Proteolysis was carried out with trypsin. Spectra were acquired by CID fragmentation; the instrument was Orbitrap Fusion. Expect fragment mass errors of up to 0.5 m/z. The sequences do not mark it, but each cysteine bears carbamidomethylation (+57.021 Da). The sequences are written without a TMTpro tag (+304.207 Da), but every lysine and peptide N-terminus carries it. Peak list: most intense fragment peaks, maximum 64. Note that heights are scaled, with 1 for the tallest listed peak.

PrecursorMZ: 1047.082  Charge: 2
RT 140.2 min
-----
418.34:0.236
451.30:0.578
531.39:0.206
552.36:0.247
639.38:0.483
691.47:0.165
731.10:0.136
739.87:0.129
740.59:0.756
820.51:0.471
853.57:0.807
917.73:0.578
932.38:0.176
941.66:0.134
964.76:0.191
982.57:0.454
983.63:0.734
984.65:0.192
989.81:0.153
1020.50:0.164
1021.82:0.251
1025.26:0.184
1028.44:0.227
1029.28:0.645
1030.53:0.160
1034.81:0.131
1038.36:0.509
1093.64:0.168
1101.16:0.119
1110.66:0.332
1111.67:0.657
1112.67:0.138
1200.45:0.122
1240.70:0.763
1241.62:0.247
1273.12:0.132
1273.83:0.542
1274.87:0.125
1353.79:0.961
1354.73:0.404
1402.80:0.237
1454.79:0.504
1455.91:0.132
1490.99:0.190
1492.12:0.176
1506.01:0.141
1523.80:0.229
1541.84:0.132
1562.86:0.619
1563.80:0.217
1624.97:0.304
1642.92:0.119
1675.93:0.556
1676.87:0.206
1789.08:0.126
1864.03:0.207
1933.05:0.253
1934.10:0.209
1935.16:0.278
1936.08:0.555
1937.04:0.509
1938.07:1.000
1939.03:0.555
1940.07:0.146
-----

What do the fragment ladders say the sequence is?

The 2+ precursor ion, m/z 1047.082, has neutral mass 2092.149 Da.

y ladder (C-terminus first), start = water + proton (19.018):
y1 451.30: +432.28 = K(+304.21)
y2 552.36: +101.06 = T
y3 639.38: +87.02 = S
y4 740.59: +101.21 = T
y5 853.57: +112.98 = L/I
y6 982.57: +129.00 = E
y7 1110.66: +128.09 = Q
y8 1273.83: +163.17 = Y
y9 1402.80: +128.97 = E
y10 1562.86: +160.06 = C(+57.02)
y11 1675.93: +113.07 = L/I
From the final y ion to the whole peptide (MH+): 417.23 = L/I with the terminal +304.21

b ions read from the N-terminal end; the starting point is a proton (1.007):
b1 418.34: +417.33 = L/I with the terminal +304.21
b2 531.39: +113.05 = L/I
b3 691.47: +160.08 = C(+57.02)
b4 820.51: +129.04 = E
b5 983.63: +163.12 = Y
b6 1111.67: +128.04 = Q
b7 1240.70: +129.03 = E
b8 1353.79: +113.09 = L/I
b9 1454.79: +101.00 = T
b10 1541.84: +87.05 = S
b11 1642.92: +101.08 = T
MH+ minus water minus the last b ion: 432.23 = K(+304.21)

The matching peptide is LLCEYQELTSTK; 2092.137 Da is its calculated mass. The ladders do not distinguish L from I.

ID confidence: 0.99
Fragment assignments:
  451.30 y1+
  552.36 y2+
  639.38 y3+
  740.59 y4+
  853.57 y5+
  982.57 y6+
  1110.66 y7+
  1273.83 y8+
  1402.80 y9+
  1562.86 y10+
  1675.93 y11+
  418.34 b1+
  531.39 b2+
  691.47 b3+
  820.51 b4+
  983.63 b5+
  1111.67 b6+
  1240.70 b7+
  1353.79 b8+
  1454.79 b9+
  1541.84 b10+
  1642.92 b11+
  1523.80 b10-H2O+
  1624.97 b11-H2O+
  1093.64 b6-H2O+ or y7-NH3+
  1038.36 parent-H2O++
  984.65 b5+ 13C
  1112.67 b6+ 13C
  1241.62 b7+ 13C
  1274.87 y8+ 13C
  1354.73 b8+ 13C
  1455.91 b9+ 13C
  1563.80 y10+ 13C
  1676.87 y11+ 13C